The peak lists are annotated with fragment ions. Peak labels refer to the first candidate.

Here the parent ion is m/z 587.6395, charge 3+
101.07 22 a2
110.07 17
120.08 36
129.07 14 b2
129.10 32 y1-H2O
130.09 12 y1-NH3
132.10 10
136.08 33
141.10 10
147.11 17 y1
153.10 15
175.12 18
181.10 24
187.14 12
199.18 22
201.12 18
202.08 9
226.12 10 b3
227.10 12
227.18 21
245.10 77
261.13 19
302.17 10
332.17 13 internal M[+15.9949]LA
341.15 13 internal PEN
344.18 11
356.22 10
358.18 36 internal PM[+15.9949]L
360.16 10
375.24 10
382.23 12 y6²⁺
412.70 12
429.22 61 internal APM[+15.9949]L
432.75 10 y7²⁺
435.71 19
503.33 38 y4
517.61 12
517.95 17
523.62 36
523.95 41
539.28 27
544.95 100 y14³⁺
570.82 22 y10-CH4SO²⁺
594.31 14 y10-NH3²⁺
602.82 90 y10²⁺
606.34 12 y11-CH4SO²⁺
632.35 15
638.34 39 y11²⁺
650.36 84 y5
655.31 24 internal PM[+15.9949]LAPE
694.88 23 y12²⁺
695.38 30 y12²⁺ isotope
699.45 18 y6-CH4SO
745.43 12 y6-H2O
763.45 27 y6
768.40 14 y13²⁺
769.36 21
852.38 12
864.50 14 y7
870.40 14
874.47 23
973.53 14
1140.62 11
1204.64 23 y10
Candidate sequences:
  GAPM[+15.9949]LAPENTLM[+15.9949]SLRK [99%]
Modifications: oxidation on M4 and oxidation on M12; Elemental formula: C74H129N21O24S2; Mass error: +0.3 ppm; Intensity explained: 55%; Bonds covered: 10 of 15; From protein: Glycerophosphoinositol inositolphosphodiesterase GDPD2 (Gdpd2, Q9ESM6); Position in protein: 232-247; Taxon: Mus musculus; Observed mass: 1759.897 Da; Order taken from the database: G1-A2, P7-N9, S13-R15

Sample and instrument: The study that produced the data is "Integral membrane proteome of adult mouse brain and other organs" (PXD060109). The sample is from Mus musculus. Conditions of this sample: genotype: wild type; material: spleen; extract: integral membrane fraction (carbonate-extracted); time: adult. Protein cleavage by trypsin.